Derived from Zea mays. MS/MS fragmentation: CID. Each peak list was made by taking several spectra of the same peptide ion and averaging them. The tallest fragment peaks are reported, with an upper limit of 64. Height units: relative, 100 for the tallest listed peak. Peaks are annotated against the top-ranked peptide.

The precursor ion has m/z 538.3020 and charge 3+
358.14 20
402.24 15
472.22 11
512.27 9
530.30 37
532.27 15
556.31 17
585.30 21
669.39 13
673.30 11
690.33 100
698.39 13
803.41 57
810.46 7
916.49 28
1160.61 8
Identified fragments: 402.24: y(3), 530.30: y(4), 690.33: y(5), 803.41: y(6), 916.49: y(7), 1160.61: y(9), 810.46: b(7), 673.30: y(5)-NH3, 358.14: internal PEM
Hits:
#1 ILPEMILIC(+57.02)QNLR: 99%
Intensity explained: 74% | Backbone bonds with an ion: 6 of 12 | Residues the ladder does not order: I1-E4, M5-I6, N11-R13